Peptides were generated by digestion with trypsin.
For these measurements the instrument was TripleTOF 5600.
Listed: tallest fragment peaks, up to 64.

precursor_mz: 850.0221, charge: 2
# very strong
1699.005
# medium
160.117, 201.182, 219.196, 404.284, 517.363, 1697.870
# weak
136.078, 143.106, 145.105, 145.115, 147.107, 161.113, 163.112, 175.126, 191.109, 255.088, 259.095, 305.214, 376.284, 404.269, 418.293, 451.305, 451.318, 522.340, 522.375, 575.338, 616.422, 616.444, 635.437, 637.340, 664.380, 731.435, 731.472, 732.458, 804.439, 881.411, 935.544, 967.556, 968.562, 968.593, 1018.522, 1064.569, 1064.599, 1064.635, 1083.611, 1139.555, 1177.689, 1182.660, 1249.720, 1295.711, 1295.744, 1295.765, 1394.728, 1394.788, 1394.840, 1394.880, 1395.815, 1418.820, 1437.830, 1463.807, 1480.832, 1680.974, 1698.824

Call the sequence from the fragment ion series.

From precursor m/z 850.0221 and charge 2+, the neutral mass comes to 1698.030 Da.

In the y series, reading runs from the C-terminus and begins at water plus a proton (19.018):
y1 451.318: +432.300 = K(+304.21)
y3 635.437: +184.119 = maybe A + L/I; order not shown
y? 968.562: +333.125 = maybe M(+15.99) + W; order not shown
y? 1182.660: +214.098 = maybe D + V; order not shown
y? 1295.744: +113.084 = L/I
From the last y ion to the whole peptide (MH+): 403.29 = V with the terminal +304.21

b ladder (N-terminus first), start = proton (1.007):
b1 404.284: +403.277 = V with the terminal +304.21
b2 517.363: +113.079 = L/I
b3 616.444: +99.081 = V
b4 731.472: +115.028 = D
b6 935.544: +204.072 = maybe F + G, or G + M(+15.99); order not shown
b7 1064.599: +129.055 = E
b8 1177.689: +113.090 = L/I
Final b -> MH+ less water: 503.34 = maybe A + K(+304.21); order not shown

Between the cleavages of b 1177.689 and y 451.318, by the precursor mass: 71.04 = A

Reading, N- to C-terminus: [+304.2054]-VLVD<gap 204.072>ELAK[+304.2054] (unresolved stretches are given as masses). Read L as L or I.

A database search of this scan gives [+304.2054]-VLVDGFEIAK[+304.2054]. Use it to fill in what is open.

GF weighs 204.090, for the gap of 204.072.
Total: 1698.018 Da calculated, 1698.030 Da from the precursor.

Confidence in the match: 99%
Assignments: {"305.214": "cleaved tag", "376.284": "a1", "404.284": "b1", "451.318": "y1", "517.363": "b2", "616.444": "b3", "635.437": "y3", "731.472": "b4", "935.544": "b6", "968.562": "y6", "1064.599": "b7", "1083.611": "y7", "1177.689": "b8", "1182.660": "y8", "1295.744": "y9"}